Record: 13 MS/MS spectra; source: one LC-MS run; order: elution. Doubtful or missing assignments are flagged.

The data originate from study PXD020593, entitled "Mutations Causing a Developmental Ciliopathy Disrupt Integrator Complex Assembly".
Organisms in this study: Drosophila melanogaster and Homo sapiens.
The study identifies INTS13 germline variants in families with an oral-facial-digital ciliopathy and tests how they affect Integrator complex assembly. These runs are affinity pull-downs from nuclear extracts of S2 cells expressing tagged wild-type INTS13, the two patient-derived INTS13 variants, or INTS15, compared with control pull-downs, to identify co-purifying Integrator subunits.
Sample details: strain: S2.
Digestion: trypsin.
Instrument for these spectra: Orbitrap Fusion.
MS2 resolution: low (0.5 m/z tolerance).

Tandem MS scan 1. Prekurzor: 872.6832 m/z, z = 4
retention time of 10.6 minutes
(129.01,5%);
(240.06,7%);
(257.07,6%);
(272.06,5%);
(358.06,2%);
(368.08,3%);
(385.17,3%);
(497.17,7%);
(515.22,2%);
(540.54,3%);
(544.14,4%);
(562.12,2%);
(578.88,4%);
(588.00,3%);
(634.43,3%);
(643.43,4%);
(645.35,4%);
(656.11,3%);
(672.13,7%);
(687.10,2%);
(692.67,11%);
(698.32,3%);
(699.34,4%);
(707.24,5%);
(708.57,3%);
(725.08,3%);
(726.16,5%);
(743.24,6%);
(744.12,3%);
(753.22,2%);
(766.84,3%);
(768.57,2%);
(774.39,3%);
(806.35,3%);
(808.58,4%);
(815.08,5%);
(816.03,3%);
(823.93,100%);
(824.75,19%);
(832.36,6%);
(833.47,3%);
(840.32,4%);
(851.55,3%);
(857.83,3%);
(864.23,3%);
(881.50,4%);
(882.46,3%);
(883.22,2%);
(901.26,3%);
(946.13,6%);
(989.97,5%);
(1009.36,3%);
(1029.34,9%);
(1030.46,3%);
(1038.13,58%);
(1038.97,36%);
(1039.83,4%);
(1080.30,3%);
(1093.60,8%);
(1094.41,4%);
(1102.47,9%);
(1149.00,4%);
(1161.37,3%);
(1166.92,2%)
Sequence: N[Deamidated]GDKQQAGTQQQQPSQVQQQQAAQQQQPKPR
Match confidence: 90%
Calculated monoisotopic mass: 3486.6948 Da; Stretches of unproven order: N1-Q5, G8-T9, P14-V17, Q18-Q24, P28-K29, P30-R31
Ion assignments: y2 at 272.06, y4 at 497.17, y7 at 881.50, y14²⁺ at 832.36, y18²⁺ at 1038.13, y18³⁺ at 692.67, y19²⁺ at 1102.47, b5 at 544.14, b6 at 672.13, b7 at 743.24, b9 at 901.26, b10 at 1029.34, b13²⁺ at 707.24, b7+i at 744.12, b10+i at 1030.46

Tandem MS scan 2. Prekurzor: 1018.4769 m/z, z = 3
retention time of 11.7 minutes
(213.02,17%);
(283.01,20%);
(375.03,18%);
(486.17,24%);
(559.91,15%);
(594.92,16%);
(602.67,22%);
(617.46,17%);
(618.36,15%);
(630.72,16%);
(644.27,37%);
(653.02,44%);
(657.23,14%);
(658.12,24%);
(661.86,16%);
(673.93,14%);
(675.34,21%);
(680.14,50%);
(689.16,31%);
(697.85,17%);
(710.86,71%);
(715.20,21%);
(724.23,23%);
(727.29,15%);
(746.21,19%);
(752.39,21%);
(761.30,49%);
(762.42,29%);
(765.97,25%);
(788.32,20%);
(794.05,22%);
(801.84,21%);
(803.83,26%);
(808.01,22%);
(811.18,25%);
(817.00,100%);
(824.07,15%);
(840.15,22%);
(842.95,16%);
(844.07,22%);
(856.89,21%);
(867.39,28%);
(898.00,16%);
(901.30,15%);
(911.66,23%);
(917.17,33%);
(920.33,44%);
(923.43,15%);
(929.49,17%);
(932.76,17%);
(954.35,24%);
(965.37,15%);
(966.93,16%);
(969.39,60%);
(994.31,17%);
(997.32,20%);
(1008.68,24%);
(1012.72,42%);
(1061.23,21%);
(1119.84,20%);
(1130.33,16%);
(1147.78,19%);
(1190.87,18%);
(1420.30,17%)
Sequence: AALHNSGHGNTSGTAAGQPDFGSTSSSTHIGK at M+1
Match confidence: 80%
Ion assignments: y9 at 917.17, y14²⁺ at 710.86, y16²⁺ at 803.83, y17³⁺ at 559.91, y21²⁺ at 997.32, b8 at 788.32, b15²⁺ at 689.16, b16²⁺ at 724.23, b18²⁺ at 817.00, b28³⁺ at 867.39, b18-H2O²⁺ at 808.01

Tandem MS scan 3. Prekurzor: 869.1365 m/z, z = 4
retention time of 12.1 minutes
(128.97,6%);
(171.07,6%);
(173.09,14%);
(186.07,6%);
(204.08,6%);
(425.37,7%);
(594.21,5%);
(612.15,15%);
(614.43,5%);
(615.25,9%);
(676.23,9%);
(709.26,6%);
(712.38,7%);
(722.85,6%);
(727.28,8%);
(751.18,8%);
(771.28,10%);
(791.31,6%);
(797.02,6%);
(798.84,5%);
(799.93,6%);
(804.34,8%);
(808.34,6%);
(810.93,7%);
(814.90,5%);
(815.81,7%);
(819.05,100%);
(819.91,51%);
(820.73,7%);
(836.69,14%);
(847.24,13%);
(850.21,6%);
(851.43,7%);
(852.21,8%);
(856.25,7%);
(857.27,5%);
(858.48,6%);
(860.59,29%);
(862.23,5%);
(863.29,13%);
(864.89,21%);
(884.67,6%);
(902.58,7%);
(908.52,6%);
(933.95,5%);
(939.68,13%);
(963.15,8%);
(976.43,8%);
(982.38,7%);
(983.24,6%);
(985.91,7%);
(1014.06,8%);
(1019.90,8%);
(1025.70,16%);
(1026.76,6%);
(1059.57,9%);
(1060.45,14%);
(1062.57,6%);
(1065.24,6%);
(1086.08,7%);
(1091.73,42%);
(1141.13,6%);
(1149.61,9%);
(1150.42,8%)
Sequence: no reliable match

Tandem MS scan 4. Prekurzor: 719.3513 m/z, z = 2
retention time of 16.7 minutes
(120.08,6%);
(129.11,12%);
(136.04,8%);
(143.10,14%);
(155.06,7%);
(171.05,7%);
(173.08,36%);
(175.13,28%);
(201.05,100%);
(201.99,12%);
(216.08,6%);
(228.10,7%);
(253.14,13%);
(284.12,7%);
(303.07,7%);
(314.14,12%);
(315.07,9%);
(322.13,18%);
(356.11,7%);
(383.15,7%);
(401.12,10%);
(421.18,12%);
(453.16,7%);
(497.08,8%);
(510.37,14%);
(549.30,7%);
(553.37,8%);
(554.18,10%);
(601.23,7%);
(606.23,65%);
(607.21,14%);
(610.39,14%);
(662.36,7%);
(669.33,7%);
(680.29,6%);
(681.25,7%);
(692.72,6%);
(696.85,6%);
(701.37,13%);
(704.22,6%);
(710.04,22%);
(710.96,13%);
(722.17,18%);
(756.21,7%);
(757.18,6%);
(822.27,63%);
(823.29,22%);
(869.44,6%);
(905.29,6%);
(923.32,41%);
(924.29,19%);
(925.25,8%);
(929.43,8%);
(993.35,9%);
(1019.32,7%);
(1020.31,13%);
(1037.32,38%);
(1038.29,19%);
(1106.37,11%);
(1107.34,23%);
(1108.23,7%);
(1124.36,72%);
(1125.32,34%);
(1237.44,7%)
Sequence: AEISNTTN[Deamidated]GQVFR
Match confidence: 98%
Calculated monoisotopic mass: 1436.6896 Da; Stretches of unproven order: A1-E2, T7-N8
Ion assignments: y1 at 175.13, y2 at 322.13, y3 at 421.18, y4 at 549.30, y5 at 606.23, y7 at 822.27, y8 at 923.32, y9 at 1037.32, y10 at 1124.36, y11 at 1237.44, b2 at 201.05, b3 at 314.14, b4 at 401.12, y6-NH3 at 704.22, y8-H2O at 905.29, y8-H2O²⁺ at 453.16, y9-H2O at 1019.32, y9-NH3 at 1020.31, y9-H2O²⁺ at 510.37, y10-H2O at 1106.37, y10-NH3 at 1107.34, y11-H2O²⁺ at 610.39, b4-H2O at 383.15, b5-H2O at 497.08, a2 at 173.08, precursor-H2O²⁺ at 710.04, immonium F at 120.08, y5+i at 607.21, y7+i at 823.29, y8+i at 924.29, y9+i at 1038.29, y10-NH3+i at 1108.23, y10+i at 1125.32

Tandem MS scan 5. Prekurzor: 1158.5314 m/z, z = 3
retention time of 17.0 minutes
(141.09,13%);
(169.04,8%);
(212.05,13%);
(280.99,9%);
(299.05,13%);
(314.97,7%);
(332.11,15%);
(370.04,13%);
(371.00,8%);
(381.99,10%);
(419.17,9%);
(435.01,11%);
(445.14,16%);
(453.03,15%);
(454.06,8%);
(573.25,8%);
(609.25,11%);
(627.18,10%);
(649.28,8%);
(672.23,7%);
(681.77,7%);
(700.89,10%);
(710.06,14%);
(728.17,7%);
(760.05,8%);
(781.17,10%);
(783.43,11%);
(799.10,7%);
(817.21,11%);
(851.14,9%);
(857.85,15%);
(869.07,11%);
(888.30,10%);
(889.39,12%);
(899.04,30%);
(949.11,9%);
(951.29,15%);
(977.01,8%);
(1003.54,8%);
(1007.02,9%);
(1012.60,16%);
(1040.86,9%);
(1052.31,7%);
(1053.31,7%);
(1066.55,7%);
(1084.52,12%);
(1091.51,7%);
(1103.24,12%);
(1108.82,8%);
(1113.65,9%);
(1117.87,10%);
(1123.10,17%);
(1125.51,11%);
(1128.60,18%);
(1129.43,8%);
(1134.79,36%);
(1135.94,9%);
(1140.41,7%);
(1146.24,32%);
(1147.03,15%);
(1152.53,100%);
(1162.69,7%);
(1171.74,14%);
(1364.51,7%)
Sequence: APNSTSSTAANESSSGAGVNTYGHTATTAGNYLGQK at M+1
Match confidence: 45%
Alternative assignments: APNSTSSTAAN[Deamidated]ESSSGAGVNTYGHTATTAGNYLGQK, probability 40%
Ion assignments (best match): y3 at 332.11, y4 at 445.14, y9 at 951.29, y10 at 1052.31, y13²⁺ at 681.77, y17²⁺ at 899.04, y19²⁺ at 977.01, y20²⁺ at 1012.60, y21²⁺ at 1040.86, y22²⁺ at 1084.52, y24²⁺ at 1171.74, y35³⁺ at 1134.79, b2 at 169.04, b4 at 370.04, b9 at 817.21, b10 at 888.30, y3-NH3 at 314.97, y20-H2O²⁺ at 1003.54, b5-H2O at 453.03, b7-H2O at 627.18, b8-H2O at 728.17, b9-H2O at 799.10, precursor-H2O³⁺ at 1152.53

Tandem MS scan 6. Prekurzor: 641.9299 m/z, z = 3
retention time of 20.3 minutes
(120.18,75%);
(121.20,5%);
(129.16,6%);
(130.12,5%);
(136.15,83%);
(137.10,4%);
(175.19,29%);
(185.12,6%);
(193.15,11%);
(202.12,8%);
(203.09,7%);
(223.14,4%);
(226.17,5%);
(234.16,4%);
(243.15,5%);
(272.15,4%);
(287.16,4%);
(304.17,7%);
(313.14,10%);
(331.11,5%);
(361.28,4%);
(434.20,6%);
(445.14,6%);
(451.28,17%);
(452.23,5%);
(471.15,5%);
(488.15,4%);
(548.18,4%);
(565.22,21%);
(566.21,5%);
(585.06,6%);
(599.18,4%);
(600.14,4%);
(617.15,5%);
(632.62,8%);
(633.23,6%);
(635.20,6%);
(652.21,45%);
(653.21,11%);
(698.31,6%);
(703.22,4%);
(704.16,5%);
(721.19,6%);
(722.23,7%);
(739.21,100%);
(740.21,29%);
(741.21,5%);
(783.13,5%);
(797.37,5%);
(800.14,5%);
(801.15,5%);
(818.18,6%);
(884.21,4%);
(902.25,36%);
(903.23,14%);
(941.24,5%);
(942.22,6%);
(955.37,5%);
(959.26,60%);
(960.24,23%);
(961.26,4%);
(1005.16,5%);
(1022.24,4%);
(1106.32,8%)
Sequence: DSQNN[Deamidated]GSNFGYSSNFER
Match confidence: 90%
Calculated monoisotopic mass: 1922.7667 Da; Stretches of unproven order: D1-Q3, N5-G6
Ion assignments: y1 at 175.19, y2 at 304.17, y3 at 451.28, y4 at 565.22, y5 at 652.21, y6 at 739.21, y7 at 902.25, y8 at 959.26, y9 at 1106.32, y14²⁺ at 797.37, b3 at 331.11, b4 at 445.14, b6 at 617.15, b7 at 704.16, b8 at 818.18, b10 at 1022.24, y4-NH3 at 548.18, y5-NH3 at 635.20, y6-NH3 at 722.23, b3-H2O at 313.14, b6-H2O at 599.18, b6-NH3 at 600.14, immonium F at 120.18, immonium Y at 136.15, y3+i at 452.23, y4+i at 566.21, y5+i at 653.21, y7+i at 903.23, y8+i at 960.24

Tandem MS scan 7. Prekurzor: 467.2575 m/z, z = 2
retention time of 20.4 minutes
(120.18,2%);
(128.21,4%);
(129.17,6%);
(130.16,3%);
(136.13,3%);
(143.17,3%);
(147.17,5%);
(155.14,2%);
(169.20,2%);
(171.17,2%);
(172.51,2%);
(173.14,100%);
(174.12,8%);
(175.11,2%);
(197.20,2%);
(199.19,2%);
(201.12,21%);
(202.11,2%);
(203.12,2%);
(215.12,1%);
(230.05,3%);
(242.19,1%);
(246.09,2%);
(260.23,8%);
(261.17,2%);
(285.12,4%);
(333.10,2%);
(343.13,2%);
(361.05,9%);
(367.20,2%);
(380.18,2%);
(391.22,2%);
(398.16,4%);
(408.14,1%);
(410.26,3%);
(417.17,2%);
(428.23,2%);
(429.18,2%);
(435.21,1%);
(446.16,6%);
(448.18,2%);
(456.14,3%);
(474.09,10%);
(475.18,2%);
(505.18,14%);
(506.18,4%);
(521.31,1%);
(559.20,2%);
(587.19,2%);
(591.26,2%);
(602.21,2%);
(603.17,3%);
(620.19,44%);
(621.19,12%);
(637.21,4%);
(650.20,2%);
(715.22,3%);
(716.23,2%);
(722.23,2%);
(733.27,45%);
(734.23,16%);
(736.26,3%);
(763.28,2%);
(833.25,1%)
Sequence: SIIN[Deamidated]GGMLK
Match confidence: 98%
Calculated monoisotopic mass: 932.5001 Da; Stretches of unproven order: S1-I2, G6-M7
Ion assignments: y1 at 147.17, y2 at 260.23, y4 at 448.18, y5 at 505.18, y6 at 620.19, y7 at 733.27, y7²⁺ at 367.20, b2 at 201.12, y6-H2O at 602.21, y6-NH3 at 603.17, a2 at 173.14, y5+i at 506.18, y6+i at 621.19, y7+i at 734.23

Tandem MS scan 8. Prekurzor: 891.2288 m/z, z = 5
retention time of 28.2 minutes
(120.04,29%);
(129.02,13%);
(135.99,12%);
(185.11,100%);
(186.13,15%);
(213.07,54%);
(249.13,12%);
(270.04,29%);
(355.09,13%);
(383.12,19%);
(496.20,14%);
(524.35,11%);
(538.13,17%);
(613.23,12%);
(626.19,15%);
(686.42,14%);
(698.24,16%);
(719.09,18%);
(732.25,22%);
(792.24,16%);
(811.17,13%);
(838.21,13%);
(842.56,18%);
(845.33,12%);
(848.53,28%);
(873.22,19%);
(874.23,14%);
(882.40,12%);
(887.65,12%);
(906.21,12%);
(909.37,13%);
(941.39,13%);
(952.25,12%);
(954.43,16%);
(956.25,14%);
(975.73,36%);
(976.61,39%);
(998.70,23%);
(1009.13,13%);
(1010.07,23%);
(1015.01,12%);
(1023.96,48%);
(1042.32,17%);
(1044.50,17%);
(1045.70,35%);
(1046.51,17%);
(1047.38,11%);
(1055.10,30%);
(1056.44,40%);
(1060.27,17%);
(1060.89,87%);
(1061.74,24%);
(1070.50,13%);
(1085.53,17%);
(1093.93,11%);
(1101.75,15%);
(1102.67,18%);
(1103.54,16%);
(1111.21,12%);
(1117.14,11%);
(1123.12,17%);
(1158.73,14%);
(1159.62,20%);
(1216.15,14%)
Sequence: IVFTGEGDHEPESQPGDIIILLDEKEHSTFAHAGQDLM[Oxidation]MK at M+1
Match confidence: 45%
Alternative assignments: IVFTGEGDHEPESQPGDIIILLDEKEHSTFAHAGQDLMM[Oxidation]K at M+1, probability 45%
Positional isomers that this scan does not fully resolve.
Ion assignments (best match): y4 at 538.13, y7 at 838.21, y8 at 909.37, y19²⁺ at 1102.67, y26³⁺ at 975.73, y30³⁺ at 1123.12, b2 at 213.07, b10 at 1085.53, y1-H2O at 129.02, b7-H2O at 686.42, a2 at 185.11, precursor-H2O⁵⁺ at 887.65, immonium F at 120.04

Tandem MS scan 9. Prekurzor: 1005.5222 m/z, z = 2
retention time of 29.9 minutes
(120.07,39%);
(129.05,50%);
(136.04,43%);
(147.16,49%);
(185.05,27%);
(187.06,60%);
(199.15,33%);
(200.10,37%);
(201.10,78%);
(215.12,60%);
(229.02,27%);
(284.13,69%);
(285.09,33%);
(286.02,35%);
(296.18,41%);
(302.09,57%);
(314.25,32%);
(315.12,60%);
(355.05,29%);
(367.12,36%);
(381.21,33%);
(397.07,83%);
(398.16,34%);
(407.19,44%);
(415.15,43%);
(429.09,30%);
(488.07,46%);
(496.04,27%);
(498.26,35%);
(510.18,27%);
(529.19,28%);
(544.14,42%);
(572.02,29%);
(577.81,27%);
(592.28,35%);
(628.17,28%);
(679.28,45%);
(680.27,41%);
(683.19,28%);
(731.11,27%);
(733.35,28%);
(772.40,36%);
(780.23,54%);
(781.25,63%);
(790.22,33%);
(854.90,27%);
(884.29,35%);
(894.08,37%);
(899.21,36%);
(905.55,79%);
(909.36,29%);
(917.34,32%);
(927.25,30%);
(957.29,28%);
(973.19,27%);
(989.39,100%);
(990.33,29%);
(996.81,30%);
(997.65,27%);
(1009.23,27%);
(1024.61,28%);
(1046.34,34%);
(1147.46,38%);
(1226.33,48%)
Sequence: TLSLLQQGC[Carbamidomethyl]DITSGQFLK at M+1
Match confidence: 85%
Calculated monoisotopic mass: 2008.0299 Da; Stretches of unproven order: T1-L2, L5-I11, G14-Q15, F16-L17
Ion assignments: y1 at 147.16, y3 at 407.19, y5 at 592.28, y6 at 679.28, y7 at 780.23, y15²⁺ at 854.90, b2 at 215.12, b3 at 302.09, b4 at 415.15, y1-H2O at 129.05, b3-H2O at 284.13, b5-H2O at 510.18, a2 at 187.06, immonium F at 120.07

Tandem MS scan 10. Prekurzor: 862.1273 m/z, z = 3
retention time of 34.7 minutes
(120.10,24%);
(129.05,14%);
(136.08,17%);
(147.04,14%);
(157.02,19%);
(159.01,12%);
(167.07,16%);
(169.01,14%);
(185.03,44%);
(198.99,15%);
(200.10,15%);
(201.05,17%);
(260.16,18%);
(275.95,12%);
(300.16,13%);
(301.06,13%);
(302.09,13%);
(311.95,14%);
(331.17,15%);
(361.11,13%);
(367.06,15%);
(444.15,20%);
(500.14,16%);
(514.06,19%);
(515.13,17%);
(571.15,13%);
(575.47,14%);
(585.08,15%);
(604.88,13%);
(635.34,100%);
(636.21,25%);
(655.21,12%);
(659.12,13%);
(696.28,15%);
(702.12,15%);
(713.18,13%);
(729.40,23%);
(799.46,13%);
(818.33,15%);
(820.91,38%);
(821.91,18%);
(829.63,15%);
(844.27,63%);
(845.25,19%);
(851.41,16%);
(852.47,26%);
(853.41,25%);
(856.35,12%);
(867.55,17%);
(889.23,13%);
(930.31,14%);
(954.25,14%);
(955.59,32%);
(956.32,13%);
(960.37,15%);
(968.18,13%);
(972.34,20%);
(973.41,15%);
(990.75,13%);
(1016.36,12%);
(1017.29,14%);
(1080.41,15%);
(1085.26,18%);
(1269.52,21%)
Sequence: ALESLANVSLTSEPSLQN[Deamidated]GLDLALK
Match confidence: 98%
Calculated monoisotopic mass: 2583.3643 Da; Stretches of unproven order: A1-L2, E3-L5, N7-E13, P14-S15, G19-D21
Ion assignments: y1 at 147.04, y2 at 260.16, y3 at 331.17, y4 at 444.15, y7 at 729.40, y8 at 844.27, y9 at 972.34, y10 at 1085.26, y12 at 1269.52, y12²⁺ at 635.34, b2 at 185.03, b5 at 514.06, b6 at 585.08, y6-NH3 at 655.21, a2 at 157.02, precursor-H2O³⁺ at 856.35, y8+i at 845.25, y9+i at 973.41

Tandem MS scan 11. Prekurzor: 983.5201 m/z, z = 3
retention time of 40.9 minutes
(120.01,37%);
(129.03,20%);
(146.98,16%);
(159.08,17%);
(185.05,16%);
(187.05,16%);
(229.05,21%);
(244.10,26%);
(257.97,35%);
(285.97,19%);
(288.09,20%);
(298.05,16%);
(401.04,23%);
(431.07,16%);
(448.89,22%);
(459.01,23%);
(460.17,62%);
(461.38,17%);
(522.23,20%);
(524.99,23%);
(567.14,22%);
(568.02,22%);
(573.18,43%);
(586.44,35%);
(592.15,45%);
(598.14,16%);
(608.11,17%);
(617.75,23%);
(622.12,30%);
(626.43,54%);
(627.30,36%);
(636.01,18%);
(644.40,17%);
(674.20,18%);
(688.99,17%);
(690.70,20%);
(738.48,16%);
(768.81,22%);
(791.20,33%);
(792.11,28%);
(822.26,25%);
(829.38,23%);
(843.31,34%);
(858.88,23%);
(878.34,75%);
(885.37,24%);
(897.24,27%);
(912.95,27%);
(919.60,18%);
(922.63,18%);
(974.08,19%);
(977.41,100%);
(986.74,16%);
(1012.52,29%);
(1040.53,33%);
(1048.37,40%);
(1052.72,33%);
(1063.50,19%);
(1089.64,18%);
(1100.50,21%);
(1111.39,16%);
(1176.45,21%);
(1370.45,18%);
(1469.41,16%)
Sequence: SSLFSLLHGATGVVVDTSQAVSFALDVAR at M+1
Match confidence: 98%
Calculated monoisotopic mass: 2946.5451 Da; Stretches of unproven order: S1-L3, F4-S5, G9-G12, V14-T17, D26-R29
Ion assignments: y4 at 460.17, y5 at 573.18, y6 at 644.40, y7 at 791.20, y8 at 878.34, y9 at 977.41, y10 at 1048.37, y11 at 1176.45, y22²⁺ at 1100.50, b3 at 288.09, b5 at 522.23, b8 at 885.37, b12²⁺ at 586.44, b13²⁺ at 636.01, b17²⁺ at 843.31, y2-NH3 at 229.05, a2 at 146.98, immonium F at 120.01

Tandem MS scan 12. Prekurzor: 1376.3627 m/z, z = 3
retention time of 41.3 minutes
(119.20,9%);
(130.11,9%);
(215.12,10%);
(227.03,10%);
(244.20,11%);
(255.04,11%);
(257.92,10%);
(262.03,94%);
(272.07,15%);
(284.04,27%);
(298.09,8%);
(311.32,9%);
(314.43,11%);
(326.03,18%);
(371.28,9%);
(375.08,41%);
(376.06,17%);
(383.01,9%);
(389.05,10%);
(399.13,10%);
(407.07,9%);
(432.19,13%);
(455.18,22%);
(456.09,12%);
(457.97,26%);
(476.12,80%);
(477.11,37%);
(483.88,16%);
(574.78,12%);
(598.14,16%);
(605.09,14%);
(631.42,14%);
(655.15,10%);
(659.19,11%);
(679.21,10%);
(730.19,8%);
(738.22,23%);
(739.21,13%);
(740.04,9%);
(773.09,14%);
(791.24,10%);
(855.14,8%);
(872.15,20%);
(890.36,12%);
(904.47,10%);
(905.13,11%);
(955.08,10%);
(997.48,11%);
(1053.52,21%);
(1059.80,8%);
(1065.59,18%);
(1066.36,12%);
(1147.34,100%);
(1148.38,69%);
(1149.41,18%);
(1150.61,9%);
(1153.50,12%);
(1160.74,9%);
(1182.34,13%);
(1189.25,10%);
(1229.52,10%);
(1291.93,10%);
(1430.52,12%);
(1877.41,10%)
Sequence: TC[Carbamidomethyl]ITEN[Deamidated]AVYQYLSPELDKLQLESGILPAQIFDGFPR
Match confidence: 90%
Calculated monoisotopic mass: 4126.0609 Da; Stretches of unproven order: T1-C2, T4-E5, N6-A7, Y9-S13, P14-D17, K18-L26, P27-I30, F31-F34, P35-R36
Ion assignments: y2 at 272.07, y6 at 738.22, y10 at 1147.34, y19²⁺ at 1065.59, y23²⁺ at 1291.93, y33²⁺ at 1877.41, b2 at 262.03, b3 at 375.08, b5 at 605.09, b7 at 791.24, b8 at 890.36, y2-NH3 at 255.04, y4 or b4 at 476.12, y6+i at 739.21, y10+i at 1148.38

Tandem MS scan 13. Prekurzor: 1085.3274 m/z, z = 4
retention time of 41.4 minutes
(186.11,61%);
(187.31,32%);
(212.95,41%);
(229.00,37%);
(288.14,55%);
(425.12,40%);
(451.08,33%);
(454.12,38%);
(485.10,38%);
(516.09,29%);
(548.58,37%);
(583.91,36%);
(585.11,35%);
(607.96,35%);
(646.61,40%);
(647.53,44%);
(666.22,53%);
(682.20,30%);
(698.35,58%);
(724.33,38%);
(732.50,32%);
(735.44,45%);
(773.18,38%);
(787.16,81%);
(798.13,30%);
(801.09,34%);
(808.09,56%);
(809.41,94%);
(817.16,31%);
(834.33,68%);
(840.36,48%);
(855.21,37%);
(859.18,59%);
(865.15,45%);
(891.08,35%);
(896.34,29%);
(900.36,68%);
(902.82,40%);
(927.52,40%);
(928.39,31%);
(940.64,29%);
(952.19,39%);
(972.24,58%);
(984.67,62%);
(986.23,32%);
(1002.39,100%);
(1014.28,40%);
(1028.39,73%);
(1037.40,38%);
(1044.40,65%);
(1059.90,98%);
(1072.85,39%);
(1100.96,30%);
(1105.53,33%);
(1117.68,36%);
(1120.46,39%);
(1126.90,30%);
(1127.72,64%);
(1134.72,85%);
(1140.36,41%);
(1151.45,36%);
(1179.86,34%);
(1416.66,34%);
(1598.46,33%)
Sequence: NVPILHLIPVPFPSVWHTPDDNASVIDYATTDNLALIIR at M+1
Match confidence: 30%
Alternative assignments: NVPILHLIPVPFPSVWHTPDDN[Deamidated]ASVIDYATTDNLALIIR, probability 30%
The 1 Da shift has two readings: isotope or deamidation.
Ion assignments (best match): y2 at 288.14, y6 at 698.35, y8 at 927.52, y9 at 1028.39, b7 at 787.16, b8 at 900.36, b19²⁺ at 1072.85, b16-H2O²⁺ at 896.34